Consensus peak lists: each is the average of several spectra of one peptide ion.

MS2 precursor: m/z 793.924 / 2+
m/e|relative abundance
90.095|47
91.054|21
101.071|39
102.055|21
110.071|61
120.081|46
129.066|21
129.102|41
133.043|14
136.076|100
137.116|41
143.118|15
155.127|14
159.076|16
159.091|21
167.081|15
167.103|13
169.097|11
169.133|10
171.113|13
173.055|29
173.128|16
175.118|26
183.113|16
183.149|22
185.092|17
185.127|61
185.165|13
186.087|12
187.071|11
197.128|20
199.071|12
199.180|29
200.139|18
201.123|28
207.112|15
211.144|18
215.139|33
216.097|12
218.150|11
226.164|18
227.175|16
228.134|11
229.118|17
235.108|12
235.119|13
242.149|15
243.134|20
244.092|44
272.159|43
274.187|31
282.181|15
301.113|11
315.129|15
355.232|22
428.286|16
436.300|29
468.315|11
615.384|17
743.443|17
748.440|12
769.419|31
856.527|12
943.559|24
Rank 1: LETGNESLQFIAVR(+10)
Confidence in the match: very high
Chemical formula: C63[13C]6H113N15[15N]4O23
Calculated mass: 1585.8339 Da
Explained intensity: 22%
From protein: NH(3)-dependent NAD(+) synthetase (nadE, P18843)
Protein positions: 69-82
Protein's organism: Escherichia coli
Residues whose order the peaks leave open: L1-E2, T3-E6, A12-V13
Labelled peaks:
101.071: imm(Q)
102.055: imm(E)
120.081: imm(F)
185.127: y1
215.139: a2
243.134: b2
355.232: y3
468.315: y4
615.384: y5
743.443: y6
856.527: y7
943.559: y8

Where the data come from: Organism(s): Escherichia coli. How were the ions fragmented? By HCD.